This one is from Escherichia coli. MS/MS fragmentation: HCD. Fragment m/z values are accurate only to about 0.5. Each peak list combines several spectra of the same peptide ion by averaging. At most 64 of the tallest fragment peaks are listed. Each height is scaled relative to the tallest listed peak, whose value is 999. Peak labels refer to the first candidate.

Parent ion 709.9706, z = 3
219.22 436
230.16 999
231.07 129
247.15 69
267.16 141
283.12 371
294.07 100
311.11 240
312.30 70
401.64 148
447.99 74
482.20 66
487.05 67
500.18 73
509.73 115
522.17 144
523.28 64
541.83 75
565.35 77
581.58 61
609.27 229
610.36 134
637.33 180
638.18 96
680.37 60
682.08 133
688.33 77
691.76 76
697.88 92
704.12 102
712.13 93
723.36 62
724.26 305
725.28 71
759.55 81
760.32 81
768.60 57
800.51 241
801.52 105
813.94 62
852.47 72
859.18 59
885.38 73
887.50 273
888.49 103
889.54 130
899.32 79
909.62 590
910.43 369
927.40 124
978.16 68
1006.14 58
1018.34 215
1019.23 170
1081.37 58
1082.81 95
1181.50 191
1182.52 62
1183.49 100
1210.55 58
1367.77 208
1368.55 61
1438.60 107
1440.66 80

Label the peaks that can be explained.
y4 522.17; y5 609.27; y6 724.26; y7 887.50; y8 1018.34; y8 2+ 509.73; y9 1181.50; y11 1438.60; y12 2+ 768.60; y15 2+ 909.62; b2 311.11; b12 2+ 760.32; b2-NH3 294.07; a2 283.12; a5 565.35; parent-H2O 3+ 704.12; y4 M+1 523.28; y6 M+1 725.28; y7 M+1 888.49; y8 M+1 1019.23; y9 M+1 1182.52

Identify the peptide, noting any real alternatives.
YM(ox)PGKPAWYMYDSC(cam)QSK
Probability correct: 99%
Other possibilities: n/a

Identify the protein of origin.
Putative acyl-CoA thioester hydrolase YbhC (ybhC, P46130), residues 172 to 188.

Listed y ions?
y4, y5, y6, y7, y8, y9, y11, y12 and y15.

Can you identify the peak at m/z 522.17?
m/z 522.17 is identified as y4, representing the last 4 residues (CQSK), charge 1+.